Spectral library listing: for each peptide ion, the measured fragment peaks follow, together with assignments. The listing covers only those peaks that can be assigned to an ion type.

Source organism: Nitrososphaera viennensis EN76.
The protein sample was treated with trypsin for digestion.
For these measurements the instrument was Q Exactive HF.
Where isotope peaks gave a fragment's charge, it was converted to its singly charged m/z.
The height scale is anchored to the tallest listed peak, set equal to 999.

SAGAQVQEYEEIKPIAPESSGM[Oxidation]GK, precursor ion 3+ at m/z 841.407
```text
1089.525 = 999 <y11>
808.350 = 513 <y8>
2108.021 = 475 <y19>
2008.955 = 402 <y18>
1025.526 = 349 <y11-CH4SO>
1991.931 = 326 <y18-NH3>
216.098 = 295 <b3>
1217.618 = 269 <y12>
1880.896 = 228 <y17>
2219.057 = 207 <y20-NH3>
2044.023 = 201 <y19-CH4SO>
879.388 = 197 <y9>
744.352 = 175 <y8-CH4SO>
287.135 = 175 <b4>
2236.082 = 168 <y20>
1944.958 = 165 <y18-CH4SO>
2364.146 = 155 <y22>
1751.850 = 151 <y16>
257.124 = 149 <internal GAQ>
815.390 = 123 <y9-CH4SO>
415.193 = 95 <b5>
1588.781 = 89 <y15>
514.261 = 87 <b6>
422.154 = 83 <internal EYE>
582.254 = 82 <y6>
1153.617 = 73 <y12-CH4SO>
259.140 = 73 <a4>
397.182 = 66 <b5-H2O>
2300.127 = 60 <y22-CH4SO>
1816.887 = 56 <y17-CH4SO>
200.103 = 55 <internal AQ>
356.192 = 53 <internal QVQ>
282.181 = 51 <internal PIA>
1330.697 = 50 <y13>
992.470 = 48 <y10>
228.134 = 46 <internal QV>
408.191 = 46 <y4>
1459.745 = 45 <y14>
398.165 = 42 <b5-NH3>
410.274 = 40 <internal KPIA>
2218.069 = 37 <y20-H2O>
1071.513 = 36 <y11-H2O>
259.092 = 33 <internal EE>
486.267 = 33 <a6>
```
ID confidence: 99%